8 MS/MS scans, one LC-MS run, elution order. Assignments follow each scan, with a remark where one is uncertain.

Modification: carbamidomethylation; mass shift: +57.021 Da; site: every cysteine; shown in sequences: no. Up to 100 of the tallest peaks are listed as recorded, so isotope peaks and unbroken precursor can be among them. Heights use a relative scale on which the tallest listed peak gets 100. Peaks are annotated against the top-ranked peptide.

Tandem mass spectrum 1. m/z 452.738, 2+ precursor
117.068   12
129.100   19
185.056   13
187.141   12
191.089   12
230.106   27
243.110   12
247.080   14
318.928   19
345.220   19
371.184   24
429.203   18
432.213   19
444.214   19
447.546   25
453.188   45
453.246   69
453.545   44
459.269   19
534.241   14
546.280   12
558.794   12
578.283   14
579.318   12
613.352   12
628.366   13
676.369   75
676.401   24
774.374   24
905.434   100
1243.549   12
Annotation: -
Best candidate: no peptide assigned
Measured neutral mass: 903.461 Da

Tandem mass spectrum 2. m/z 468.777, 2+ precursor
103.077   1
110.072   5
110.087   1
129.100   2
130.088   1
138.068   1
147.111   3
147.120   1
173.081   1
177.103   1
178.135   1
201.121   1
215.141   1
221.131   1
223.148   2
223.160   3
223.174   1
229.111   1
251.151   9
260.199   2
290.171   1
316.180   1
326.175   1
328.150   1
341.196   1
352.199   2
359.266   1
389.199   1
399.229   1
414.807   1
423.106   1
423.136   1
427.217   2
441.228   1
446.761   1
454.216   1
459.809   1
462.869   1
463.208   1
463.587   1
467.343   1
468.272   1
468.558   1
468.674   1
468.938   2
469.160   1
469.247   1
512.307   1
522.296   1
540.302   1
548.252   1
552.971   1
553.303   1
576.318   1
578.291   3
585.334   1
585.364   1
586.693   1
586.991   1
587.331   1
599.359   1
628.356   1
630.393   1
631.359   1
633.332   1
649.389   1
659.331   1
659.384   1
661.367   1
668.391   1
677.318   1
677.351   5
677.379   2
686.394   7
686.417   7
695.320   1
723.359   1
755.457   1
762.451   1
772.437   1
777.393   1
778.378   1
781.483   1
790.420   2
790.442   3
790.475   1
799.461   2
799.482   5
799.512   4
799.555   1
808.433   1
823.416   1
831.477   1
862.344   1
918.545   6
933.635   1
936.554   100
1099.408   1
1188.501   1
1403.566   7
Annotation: 147.11 y1 +K, 260.20 y2 +I, 359.27 y3 +V, 585.36 y5 +PE, 686.42 y6 +T, 799.48 y7 +L, 251.15 b2 +HL, 352.20 b3 +T, 578.29 b5 +PE, 677.35 b6 +V, 790.44 b7 +I, 129.10 y1-H2O, 130.09 y1-NH3, 668.39 y6-H2O, 781.48 y7-H2O, 659.33 b6-H2O, 772.44 b7-H2O, 223.16 a2, 762.45 a7, 936.55 p, 326.18 PEV internal, 328.15 TPE internal, 427.22 TPEV internal, 441.23 LTPE internal, 110.07 Imm-H
Best candidate: HLTPEVIK
Match confidence: confident, 98%
Chemical formula: C43H73N11O12
Measured neutral mass: 935.539 Da
Residues the ladder does not order: P4-E5

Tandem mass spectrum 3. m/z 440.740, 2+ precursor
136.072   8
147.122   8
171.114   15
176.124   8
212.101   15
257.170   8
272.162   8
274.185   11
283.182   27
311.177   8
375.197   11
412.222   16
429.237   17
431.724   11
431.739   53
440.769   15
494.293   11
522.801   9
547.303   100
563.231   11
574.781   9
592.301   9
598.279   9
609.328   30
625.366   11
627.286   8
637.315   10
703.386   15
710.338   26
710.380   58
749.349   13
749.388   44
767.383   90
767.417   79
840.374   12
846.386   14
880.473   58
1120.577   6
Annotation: 494.29 y4, 609.33 y5 +D, 710.38 y6 +T, 767.38 y7 +G, 171.11 b2 +LG, 272.16 b3 +T, 592.30 y5-NH3, 749.39 y7-H2O, 375.20 y7-H2O++, 431.74 p-H2O++, 880.47 p
Best candidate: LGTDYALK
Match confidence: fairly confident, 85%
Alternatives: anything else (doubtful, 15%)
Chemical formula: C40H65N9O13
Source protein: Type I phosphodiesterase / nucleotide pyrophosphatase (T265_04362, A0A074ZST3)
Protein's organism: Opisthorchis viverrini
Measured neutral mass: 879.465 Da
Residues the ladder does not order: Y5-K8

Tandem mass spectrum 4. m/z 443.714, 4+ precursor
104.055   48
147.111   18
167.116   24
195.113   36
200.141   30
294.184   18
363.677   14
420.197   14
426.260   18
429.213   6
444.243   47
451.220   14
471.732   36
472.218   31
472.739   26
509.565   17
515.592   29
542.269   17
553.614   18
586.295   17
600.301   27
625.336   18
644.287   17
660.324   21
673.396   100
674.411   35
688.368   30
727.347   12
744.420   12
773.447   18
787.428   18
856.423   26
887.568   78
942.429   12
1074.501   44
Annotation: 147.11 y1 +K, 294.18 y2 +F, 625.34 y5 +HGH, 363.68 y6++ +T, 942.43 y8 +SE, 471.73 y8++, 644.29 y11++ +DVM, 515.59 y13+++ +EK, 600.30 b5, 200.14 a2, 104.06 Imm-M
Best candidate: NLEKDVMSETHGHFK
Match confidence: fairly confident, 90%
Chemical formula: C76H118N22O25S
Measured neutral mass: 1770.827 Da
Residues the ladder does not order: N1-L2, E3-K4, V6-M7, S8-E9, H11-H13

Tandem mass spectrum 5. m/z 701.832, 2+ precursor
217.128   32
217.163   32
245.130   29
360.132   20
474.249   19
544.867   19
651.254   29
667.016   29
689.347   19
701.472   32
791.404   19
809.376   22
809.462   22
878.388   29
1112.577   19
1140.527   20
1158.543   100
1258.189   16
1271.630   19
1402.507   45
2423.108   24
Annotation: 1158.54 y10, 1271.63 y11 +I, 651.25 b6, 1140.53 y10-H2O
Best candidate: MIDSM(+15.99)GITVEYK
Match confidence: fairly confident, 90%
Chemical formula: C60H99N13O21S2
Measured neutral mass: 1401.649 Da
Residues the ladder does not order: D3-G6, I7-K12

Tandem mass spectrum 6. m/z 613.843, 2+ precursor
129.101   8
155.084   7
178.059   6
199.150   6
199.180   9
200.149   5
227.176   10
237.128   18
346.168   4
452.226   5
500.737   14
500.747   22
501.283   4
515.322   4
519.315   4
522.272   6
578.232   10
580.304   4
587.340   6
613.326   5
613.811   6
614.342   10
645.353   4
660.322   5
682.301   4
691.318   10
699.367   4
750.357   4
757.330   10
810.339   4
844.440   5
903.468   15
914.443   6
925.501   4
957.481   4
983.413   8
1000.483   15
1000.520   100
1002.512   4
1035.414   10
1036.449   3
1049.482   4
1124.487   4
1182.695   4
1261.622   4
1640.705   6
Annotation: 903.47 y9, 452.23 y9++, 1000.52 y10 +P, 500.75 y10++, 227.18 b2 +IL, 129.10 y1-H2O, 199.18 a2
Best candidate: ILPPDTAGAFPK
Match confidence: tentative, 50%
Alternatives: anything else (tentative, 50%)
Measured neutral mass: 1225.671 Da

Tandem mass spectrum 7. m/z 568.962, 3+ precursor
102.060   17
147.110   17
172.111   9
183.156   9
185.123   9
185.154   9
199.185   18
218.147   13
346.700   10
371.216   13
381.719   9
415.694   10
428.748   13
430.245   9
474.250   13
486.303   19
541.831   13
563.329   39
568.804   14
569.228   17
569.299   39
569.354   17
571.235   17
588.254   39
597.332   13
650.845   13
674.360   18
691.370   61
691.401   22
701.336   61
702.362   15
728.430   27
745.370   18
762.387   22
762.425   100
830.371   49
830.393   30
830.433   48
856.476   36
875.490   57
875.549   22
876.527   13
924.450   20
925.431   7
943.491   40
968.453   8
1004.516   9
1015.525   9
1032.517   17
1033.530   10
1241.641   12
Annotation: 147.11 y1 +K, 218.15 y2 +A, 563.33 y5 +MTL, 691.37 y6 +Q, 762.43 y7 +A, 381.72 y7++, 875.49 y8 +L, 1004.52 y9 +E, 588.25 b5, 701.34 b6 +L, 830.39 b7 +E, 415.69 b7++, 943.49 b8 +L, 674.36 y6-NH3, 745.37 y7-NH3, 571.24 b5-NH3, 925.43 b8-H2O, 185.12 LA internal
Best candidate: KDETNLELAQMTLAK
Match confidence: fairly confident, 95%
Chemical formula: C72H125N19O26S
Measured neutral mass: 1703.864 Da
Residues the ladder does not order: K1-N5, M11-L13

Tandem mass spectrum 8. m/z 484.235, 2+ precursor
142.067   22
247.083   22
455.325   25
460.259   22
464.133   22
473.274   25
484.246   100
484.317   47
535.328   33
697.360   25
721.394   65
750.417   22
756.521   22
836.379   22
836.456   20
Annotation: 721.39 y6, 836.46 y7 +D, 247.08 b2 +MD
Best candidate: MDNFATLR
Match confidence: leaning, 75%
Alternatives: anything else (doubtful, 25%)
Measured neutral mass: 966.455 Da

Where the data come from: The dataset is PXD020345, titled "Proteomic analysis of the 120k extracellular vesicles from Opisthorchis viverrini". The sample under study is from Opisthorchis viverrini. Recorded for this sample: material: 120k extracellular vesicles from adult worm excretory/secretory products; medium: RPMI 1640 with 1% glucose; extract: intravesicular cargo proteins (sonication release); fraction: gel slice 2. The enzyme used for digestion was trypsin. Acquired on TripleTOF 6600.